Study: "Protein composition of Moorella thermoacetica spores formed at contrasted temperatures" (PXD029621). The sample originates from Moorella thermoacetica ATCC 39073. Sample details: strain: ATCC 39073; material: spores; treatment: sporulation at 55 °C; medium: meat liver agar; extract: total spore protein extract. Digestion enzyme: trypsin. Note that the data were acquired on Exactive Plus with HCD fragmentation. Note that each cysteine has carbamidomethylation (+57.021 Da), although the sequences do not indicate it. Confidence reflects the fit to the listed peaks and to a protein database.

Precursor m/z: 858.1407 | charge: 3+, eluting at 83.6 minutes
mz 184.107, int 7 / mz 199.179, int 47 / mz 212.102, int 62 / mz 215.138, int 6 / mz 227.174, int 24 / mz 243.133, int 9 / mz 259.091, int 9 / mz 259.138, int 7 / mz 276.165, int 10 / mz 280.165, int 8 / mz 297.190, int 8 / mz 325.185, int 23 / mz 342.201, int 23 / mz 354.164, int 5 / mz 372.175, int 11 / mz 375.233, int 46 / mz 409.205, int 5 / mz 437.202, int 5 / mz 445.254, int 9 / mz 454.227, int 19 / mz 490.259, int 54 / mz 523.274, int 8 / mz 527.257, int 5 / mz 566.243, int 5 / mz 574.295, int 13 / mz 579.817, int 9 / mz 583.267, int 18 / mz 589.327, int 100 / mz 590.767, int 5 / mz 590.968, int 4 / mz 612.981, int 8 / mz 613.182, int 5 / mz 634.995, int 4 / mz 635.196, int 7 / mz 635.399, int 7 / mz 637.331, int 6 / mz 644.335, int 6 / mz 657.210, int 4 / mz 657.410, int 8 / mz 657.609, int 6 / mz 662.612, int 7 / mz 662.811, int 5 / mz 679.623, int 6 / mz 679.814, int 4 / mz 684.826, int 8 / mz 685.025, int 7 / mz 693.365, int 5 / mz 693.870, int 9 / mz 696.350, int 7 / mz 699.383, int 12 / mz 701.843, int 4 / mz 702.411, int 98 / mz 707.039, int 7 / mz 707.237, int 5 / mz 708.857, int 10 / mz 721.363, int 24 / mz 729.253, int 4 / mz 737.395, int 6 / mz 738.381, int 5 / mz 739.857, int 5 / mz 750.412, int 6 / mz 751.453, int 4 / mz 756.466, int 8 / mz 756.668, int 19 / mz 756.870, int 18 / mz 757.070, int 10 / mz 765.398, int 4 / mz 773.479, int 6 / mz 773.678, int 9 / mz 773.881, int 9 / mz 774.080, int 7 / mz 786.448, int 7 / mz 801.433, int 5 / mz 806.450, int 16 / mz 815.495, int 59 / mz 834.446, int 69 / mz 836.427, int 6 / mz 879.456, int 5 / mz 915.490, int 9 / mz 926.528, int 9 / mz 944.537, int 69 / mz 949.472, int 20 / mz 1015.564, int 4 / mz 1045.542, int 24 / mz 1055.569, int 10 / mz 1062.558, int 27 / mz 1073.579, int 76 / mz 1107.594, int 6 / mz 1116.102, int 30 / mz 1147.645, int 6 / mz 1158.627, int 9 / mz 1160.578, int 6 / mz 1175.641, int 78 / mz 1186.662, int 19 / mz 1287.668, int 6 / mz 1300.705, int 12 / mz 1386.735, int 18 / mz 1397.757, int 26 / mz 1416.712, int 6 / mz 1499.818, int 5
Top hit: LLDPPLHEFLPNIEELLVDVTR
How sure: high, 99%
Runners-up: none close
Mods: none | Share of listed intensity explained: 71% | Cleavages seen: 16 of 21 | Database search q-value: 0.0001
Ions assigned: 589.327 = y5; 702.411 = y6; 1175.641 = b10; 1073.579 = y9; 944.537 = y8; 212.102 = internal PN; 815.495 = y7; 490.259 = y4; 199.179 = a2; 375.233 = y3; 1116.102 = y19++; 1062.558 = b9; 1397.757 = y12; 227.174 = b2; 721.363 = internal PPLHEF; 342.201 = b3; 325.185 = internal LPN; 1186.662 = y10; 454.227 = internal PNIE; 583.267 = internal PNIEE; 1386.735 = b12; 574.295 = internal PPLHE; 1300.705 = y11; 699.383 = y12++; 372.175 = internal IEE; 276.165 = y2; 1055.569 = y9-H2O; 243.133 = internal IE; 259.091 = internal EE; 915.490 = b8; 926.528 = y8-H2O; 445.254 = internal PPLH; 693.870 = b12++; 696.350 = internal PNIEEL; 786.448 = b7; 259.138 = y2-NH3; 184.107 = internal PN-CO; 1107.594 = y19-NH3++; 750.412 = b13++; 215.138 = internal IE-CO; 1147.645 = a10; 737.395 = internal PLHEFL; 527.257 = internal LHEF; 354.164 = internal IEE-H2O; 879.456 = b15++; 1499.818 = b13